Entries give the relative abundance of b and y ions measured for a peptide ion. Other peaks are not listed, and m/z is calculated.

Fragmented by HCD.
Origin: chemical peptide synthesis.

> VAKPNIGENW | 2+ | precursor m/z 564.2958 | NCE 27
(171.113, 38) <b2>
(205.097, 73) <y1>
(299.208, 15) <b3>
(319.140, 63) <y2>
(340.708, 2) <b7++>
(396.261, 2) <b4>
(405.229, 6) <b8++>
(448.183, 3) <y3>
(462.251, 10) <b9++>
(479.243, 1) <y8++>
(505.204, 12) <y4>
(510.303, 13) <b5>
(514.762, 3) <y9++>
(618.288, 9) <y5>
(623.388, 57) <b6>
(680.409, 15) <b7>
(732.331, 2) <y6>
(809.452, 69) <b8>
(829.384, 76) <y7>
(923.495, 100) <b9>
(957.479, 63) <y8>
(1028.516, 32) <y9>

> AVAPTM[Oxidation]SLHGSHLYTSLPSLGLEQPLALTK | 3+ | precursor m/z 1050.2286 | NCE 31
(147.113, 5) <y1>
(171.113, 57) <b2>
(242.150, 22) <b3>
(248.160, 16) <y2>
(339.203, 3) <b4>
(361.245, 14) <y3>
(432.282, 15) <y4>
(491.245, 1) <b10++>
(545.366, 2) <y5>
(587.286, 3) <b6>
(591.858, 2) <y11++>
(603.290, 23) <b12++>
(642.419, 69) <y6>
(659.832, 26) <b13++>
(674.318, 4) <b7>
(683.901, 31) <y13++>
(741.364, 36) <b14++>
(770.477, 13) <y7>
(787.402, 2) <b8>
(791.888, 11) <b15++>
(835.404, 11) <b16++>
(891.946, 8) <b17++>
(899.520, 19) <y8>
(924.461, 6) <b9>
(981.482, 2) <b10>
(1012.604, 9) <y9>
(1068.514, 3) <b11>
(1069.625, 38) <y10>
(1182.709, 12) <y11>
(1205.573, 5) <b12>
(1269.741, 11) <y12>
(1318.657, 4) <b13>
(1366.794, 100) <y13>
(1479.878, 5) <y14>
(1566.910, 6) <y15>
(1667.958, 4) <y16>
(1782.884, 4) <b17>

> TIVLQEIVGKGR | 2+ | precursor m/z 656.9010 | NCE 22
(175.119, 5) <y1>
(215.139, 42) <b2>
(232.140, 23) <y2>
(314.207, 39) <b3>
(315.208, 5) <y6++>
(360.235, 7) <y3>
(417.257, 31) <y4>
(427.292, 12) <b4>
(443.759, 5) <y8++>
(500.301, 34) <y9++>
(516.325, 21) <y5>
(549.835, 100) <y10++>
(555.350, 7) <b5>
(629.409, 17) <y6>
(684.393, 10) <b6>
(758.452, 27) <y7>
(797.477, 5) <b7>
(886.510, 51) <y8>
(896.545, 6) <b8>
(999.595, 35) <y9>
(1098.663, 32) <y10>

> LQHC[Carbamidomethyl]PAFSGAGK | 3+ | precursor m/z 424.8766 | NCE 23
(147.113, 9) <y1>
(204.134, 7) <y2>
(210.116, 6) <y5++>
(242.150, 5) <b2>
(270.123, 8) <b4++>
(275.171, 4) <y3>
(283.650, 10) <y6++>
(318.650, 15) <b5++>
(332.193, 24) <y4>
(354.168, 41) <b6++>
(367.695, 8) <y8++>
(379.209, 8) <b3>
(419.225, 100) <y5>
(427.703, 8) <b7++>
(447.711, 7) <y9++>
(471.219, 6) <b8++>
(516.240, 13) <y10++>
(539.240, 20) <b4>
(566.293, 86) <y6>
(580.269, 16) <y11++>
(637.330, 9) <y7>
(707.329, 20) <b6>
(734.383, 9) <y8>

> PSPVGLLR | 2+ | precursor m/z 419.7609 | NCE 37
(175.119, 36) <y1>
(185.092, 27) <b2>
(282.145, 1) <b3>
(288.203, 6) <y2>
(327.719, 12) <y6++>
(371.235, 1) <y7++>
(401.287, 4) <y3>
(458.309, 100) <y4>
(557.377, 66) <y5>
(654.430, 88) <y6>
(741.462, 37) <y7>

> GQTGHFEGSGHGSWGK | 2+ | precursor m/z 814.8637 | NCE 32
(186.087, 7) <b2>
(204.134, 4) <y2>
(390.214, 10) <y3>
(481.215, 6) <b5>
(534.267, 10) <y5>
(576.745, 3) <b12++>
(620.260, 5) <b13++>
(628.284, 9) <b6>
(643.289, 9) <y12++>
(671.800, 5) <y13++>
(713.300, 6) <b14++>
(722.324, 7) <y14++>
(728.347, 4) <y7>
(741.811, 3) <b15++>
(757.326, 6) <b7>
(815.379, 100) <y8>
(872.401, 11) <y9>
(1001.444, 10) <y10>
(1095.460, 4) <b11>
(1148.512, 12) <y11>
(1443.640, 3) <y14>

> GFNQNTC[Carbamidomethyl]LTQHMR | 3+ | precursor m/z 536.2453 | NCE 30
(175.119, 37) <y1>
(205.097, 54) <b2>
(306.159, 21) <y2>
(319.140, 6) <b3>
(336.666, 16) <y5++>
(393.208, 8) <y6++>
(443.218, 57) <y3>
(473.223, 29) <y7++>
(523.747, 46) <y8++>
(571.277, 52) <y4>
(580.769, 88) <y9++>
(644.798, 27) <y10++>
(672.325, 100) <y5>
(701.819, 85) <y11++>
(785.409, 59) <y6>
(945.439, 53) <y7>
(1046.487, 29) <y8>
(1160.530, 34) <y9>

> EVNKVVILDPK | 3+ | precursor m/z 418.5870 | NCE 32
(147.113, 12) <y1>
(229.118, 4) <b2>
(244.166, 100) <y2>
(343.161, 1) <b3>
(359.193, 4) <y3>
(471.256, 3) <b4>
(472.277, 10) <y4>
(570.325, 6) <b5>
(585.361, 13) <y5>
(669.393, 5) <b6>
(684.429, 4) <y6>
(782.477, 2) <b7>
(783.497, 2) <y7>

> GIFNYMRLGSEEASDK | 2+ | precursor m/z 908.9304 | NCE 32
(147.113, 65) <y1>
(171.113, 24) <b2>
(262.140, 70) <y2>
(349.172, 100) <y3>
(420.209, 55) <y4>
(432.224, 17) <b4>
(549.251, 18) <y5>
(693.322, 17) <y12++>
(822.348, 29) <y8>
(823.878, 81) <y14++>
(882.429, 39) <b7>
(995.513, 19) <b8>
(1052.535, 18) <b9>
(1091.533, 24) <y10>
(1222.573, 41) <y11>
(1268.609, 48) <b11>
(1385.637, 27) <y12>
(1397.652, 98) <b12>
(1468.689, 34) <b13>
(1499.679, 42) <y13>
(1555.721, 22) <b14>
(1646.748, 33) <y14>
(1670.748, 59) <b15>